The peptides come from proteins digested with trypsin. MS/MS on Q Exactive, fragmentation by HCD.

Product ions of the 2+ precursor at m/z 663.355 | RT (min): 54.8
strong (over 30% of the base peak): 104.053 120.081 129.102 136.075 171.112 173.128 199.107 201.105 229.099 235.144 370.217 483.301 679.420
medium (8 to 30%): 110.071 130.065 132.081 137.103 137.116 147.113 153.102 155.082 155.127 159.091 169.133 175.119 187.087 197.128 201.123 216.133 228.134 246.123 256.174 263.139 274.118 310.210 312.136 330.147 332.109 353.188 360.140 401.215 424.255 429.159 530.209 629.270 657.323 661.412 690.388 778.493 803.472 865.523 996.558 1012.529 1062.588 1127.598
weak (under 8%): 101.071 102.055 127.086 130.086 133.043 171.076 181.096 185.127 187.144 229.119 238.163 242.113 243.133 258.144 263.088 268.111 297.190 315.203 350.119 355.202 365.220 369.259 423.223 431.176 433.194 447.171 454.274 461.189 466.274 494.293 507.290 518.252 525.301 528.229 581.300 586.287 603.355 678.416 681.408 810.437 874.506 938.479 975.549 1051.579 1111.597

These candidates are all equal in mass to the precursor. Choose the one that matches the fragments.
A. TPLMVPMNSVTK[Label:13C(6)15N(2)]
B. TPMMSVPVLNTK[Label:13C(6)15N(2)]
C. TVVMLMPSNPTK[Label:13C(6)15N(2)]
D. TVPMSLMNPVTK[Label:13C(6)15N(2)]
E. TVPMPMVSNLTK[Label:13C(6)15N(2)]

Answer: B, TPMMSVPVLNTK[Label:13C(6)15N(2)]. The matched b and y ions number 4 for A, 12 for B, 3 for C, 3 for D and 5 for E.

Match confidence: secure, 99%
Fragment ions:
- y_6, 679.420
- immonium M, 104.053
- a_2, 171.112
- b_2, 199.107
- y_4, 483.301
- y_3, 370.217
- y_2, 256.174
- b_3, 330.147
- y_1-H2O, 137.116
- y_1, 155.127
- y_8, 865.523
- y_9, 996.558
- b_3-H2O, 312.136
- y_8-H2O²⁺, 424.255
- y_10, 1127.598
- PMM internal, 360.140
- PVL internal, 310.210
- MMS-H2O internal, 332.109
- y_6-H2O, 661.412
- y_7, 778.493
- b_5-H2O, 530.209
- y_3-NH3, 353.188
- b_4, 461.189
- PMMS internal, 447.171
- y_4-NH3, 466.274
- y_2-H2O, 238.163
- b_9-H2O, 938.479
- MMS internal, 350.119
- PVLNT internal, 525.301
- a_4, 433.194
- b_2-H2O, 181.096